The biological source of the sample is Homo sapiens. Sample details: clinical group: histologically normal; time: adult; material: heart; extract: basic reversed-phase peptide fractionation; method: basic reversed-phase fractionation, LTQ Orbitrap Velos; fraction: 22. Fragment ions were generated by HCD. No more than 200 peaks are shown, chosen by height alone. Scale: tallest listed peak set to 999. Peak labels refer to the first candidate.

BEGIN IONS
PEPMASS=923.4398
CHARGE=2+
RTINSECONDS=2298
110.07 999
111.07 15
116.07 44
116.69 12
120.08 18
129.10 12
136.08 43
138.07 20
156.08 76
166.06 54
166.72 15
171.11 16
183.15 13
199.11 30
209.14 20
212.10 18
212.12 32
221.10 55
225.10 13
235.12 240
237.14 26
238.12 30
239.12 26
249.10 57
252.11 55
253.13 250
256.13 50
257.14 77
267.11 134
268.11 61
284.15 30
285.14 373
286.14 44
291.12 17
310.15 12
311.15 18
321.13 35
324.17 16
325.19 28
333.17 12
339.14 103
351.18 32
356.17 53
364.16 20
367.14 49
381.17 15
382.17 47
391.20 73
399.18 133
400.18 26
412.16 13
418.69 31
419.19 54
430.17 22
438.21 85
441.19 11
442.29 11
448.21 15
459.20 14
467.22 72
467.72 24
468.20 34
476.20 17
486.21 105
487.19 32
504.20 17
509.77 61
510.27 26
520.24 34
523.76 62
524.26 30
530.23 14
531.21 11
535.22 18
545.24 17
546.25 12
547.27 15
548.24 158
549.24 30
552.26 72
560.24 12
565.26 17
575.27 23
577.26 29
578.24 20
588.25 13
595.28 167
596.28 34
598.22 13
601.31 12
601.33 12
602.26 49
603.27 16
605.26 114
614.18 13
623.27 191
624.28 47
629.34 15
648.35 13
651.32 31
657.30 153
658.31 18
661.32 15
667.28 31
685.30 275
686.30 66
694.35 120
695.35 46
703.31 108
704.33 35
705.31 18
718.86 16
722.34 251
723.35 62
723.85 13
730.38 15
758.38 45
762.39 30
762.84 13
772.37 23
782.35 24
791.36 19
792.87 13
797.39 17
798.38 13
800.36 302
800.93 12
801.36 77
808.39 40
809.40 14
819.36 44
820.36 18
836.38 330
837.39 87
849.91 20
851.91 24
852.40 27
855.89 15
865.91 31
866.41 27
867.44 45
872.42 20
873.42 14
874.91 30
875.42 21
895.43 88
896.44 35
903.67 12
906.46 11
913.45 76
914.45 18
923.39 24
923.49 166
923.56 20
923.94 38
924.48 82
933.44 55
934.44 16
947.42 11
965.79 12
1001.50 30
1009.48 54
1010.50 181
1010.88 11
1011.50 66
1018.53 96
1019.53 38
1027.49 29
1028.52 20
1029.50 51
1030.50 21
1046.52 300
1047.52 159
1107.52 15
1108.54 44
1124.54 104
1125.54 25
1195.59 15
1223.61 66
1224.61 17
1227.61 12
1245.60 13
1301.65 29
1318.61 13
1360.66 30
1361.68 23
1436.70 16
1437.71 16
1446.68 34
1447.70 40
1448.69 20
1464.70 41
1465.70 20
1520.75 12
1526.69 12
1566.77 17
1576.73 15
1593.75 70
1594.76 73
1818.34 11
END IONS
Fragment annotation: 116.07 -> y1; 253.13 -> y2; 382.17 -> y3; 545.24 -> y4; 602.26 -> y5; 703.31 -> y6; 800.36 -> y7; 913.45 -> y8; 1010.50 -> y9; 1124.54 -> y10; 1223.61 -> y11; 1360.66 -> y12; 1447.70 -> y13; 849.91 -> y15^2; 285.14 -> b2; 399.18 -> b3; 486.21 -> b4; 623.27 -> b5; 722.34 -> b6; 836.38 -> b7; 933.44 -> b8; 467.22 -> b8^2; 1046.52 -> b9; 523.76 -> b9^2; 1301.65 -> b12; 651.32 -> b12^2; 1464.70 -> b13; 1593.75 -> b14; 865.91 -> b15^2; 235.12 -> y2-H2O; 364.16 -> y3-H2O; 685.30 -> y6-H2O; 782.35 -> y7-H2O; 895.43 -> y8-H2O; 1107.52 -> y10-NH3; 772.37 -> y14-H2O^2; 381.17 -> b3-H2O; 468.20 -> b4-H2O; 605.26 -> b5-H2O; 704.33 -> b6-H2O; 705.31 -> b6-NH3; 819.36 -> b7-NH3; 1028.52 -> b9-H2O; 1029.50 -> b9-NH3; 1227.61 -> b11-NH3; 1446.68 -> b13-H2O; 1576.73 -> b14-NH3; 257.14 -> a2; 595.28 -> a5; 694.35 -> a6; 808.39 -> a7; 1018.53 -> a9; 171.11 -> int PT-CO; 199.11 -> int PT; 209.14 -> int HV-CO; 212.10 -> int NP; 225.10 -> int SH; 237.14 -> int HV; 238.12 -> int PTG-H2O; 239.12 -> int EH-CO; 249.10 -> int EH-H2O; 252.11 -> int HN; 256.13 -> int PTG; 267.11 -> int EH; 321.13 -> int HNS-H2O; 324.17 -> int SHV; 325.19 -> int NPL; 339.14 -> int HNS; 351.18 -> int HVN; 419.19 -> int PTGY; 430.17 -> int YEH; 438.21 -> int NSHV; 476.20 -> int HNSH; 487.19 -> int GYEH; 548.24 -> int PTGYE; 110.07 -> imm. H; 120.08 -> imm. F; 136.08 -> imm. Y; 111.07 -> imm. H isotope; 286.14 -> b2 isotope; 400.18 -> b3 isotope; 467.72 -> b8^2 isotope; 524.26 -> b9^2 isotope; 549.24 -> int PTGYE isotope; 596.28 -> a5 isotope; 603.27 -> y5 isotope; 624.28 -> b5 isotope; 686.30 -> y6-H2O isotope; 695.35 -> a6 isotope; 723.35 -> b6 isotope; 801.36 -> y7 isotope; 809.40 -> a7 isotope; 820.36 -> b7-NH3 isotope; 837.39 -> b7 isotope; 866.41 -> b15^2 isotope; 896.44 -> y8-H2O isotope; 914.45 -> y8 isotope; 934.44 -> b8 isotope; 1011.50 -> y9 isotope; 1019.53 -> a9 isotope; 1030.50 -> b9-NH3 isotope; 1047.52 -> b9 isotope; 1125.54 -> y10 isotope; 1224.61 -> y11 isotope; 1448.69 -> y13 isotope; 1465.70 -> b13 isotope; 1594.76 -> b14 isotope
Match: FHNSHVNPLPTGYEHP
ID confidence: near certain, 99%
Mass error: +3.0 ppm | Matched intensity: 77% | Species: Homo sapiens | Observed mass: 1844.865 Da